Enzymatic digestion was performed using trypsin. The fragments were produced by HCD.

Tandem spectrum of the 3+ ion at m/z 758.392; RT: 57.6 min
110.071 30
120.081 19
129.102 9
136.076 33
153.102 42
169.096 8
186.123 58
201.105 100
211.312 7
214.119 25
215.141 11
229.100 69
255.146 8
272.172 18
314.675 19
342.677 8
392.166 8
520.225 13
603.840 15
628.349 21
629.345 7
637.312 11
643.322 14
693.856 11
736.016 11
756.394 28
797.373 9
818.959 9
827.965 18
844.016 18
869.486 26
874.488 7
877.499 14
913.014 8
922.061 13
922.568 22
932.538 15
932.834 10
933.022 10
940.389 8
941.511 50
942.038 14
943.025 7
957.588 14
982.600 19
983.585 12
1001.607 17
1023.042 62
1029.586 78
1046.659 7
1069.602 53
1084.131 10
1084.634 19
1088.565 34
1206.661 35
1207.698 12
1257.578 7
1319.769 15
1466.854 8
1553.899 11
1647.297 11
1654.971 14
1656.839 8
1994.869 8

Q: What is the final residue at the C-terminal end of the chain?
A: Residue: arginine (R).

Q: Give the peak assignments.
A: y2 +PR 272.17, y5 +QNE 643.32, y6 +I 756.39, y7 +I 869.49, y9 +SL 1069.60, y10 +H 1206.66, y10++ 603.84, y11 +L 1319.77, y14++ +TSF 827.97, y15++ +V 877.50, y16++ +A 913.01, y17++ +G 941.51, y18++ +Y 1023.04, y19++ +M 1088.57, b2 +PM 229.10, b3 +Y 392.17, b5 +GA 520.23, y2-NH3 255.15, y14-H2O++ 818.96, b12-H2O++ 637.31, b13-H2O++ 693.86, a2 201.11, Imm-H 110.07, Imm-F 120.08, Imm-Y 136.08

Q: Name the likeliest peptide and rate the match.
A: PMYGAVTSFLHSLIIQNEPR
Assignment confidence: very high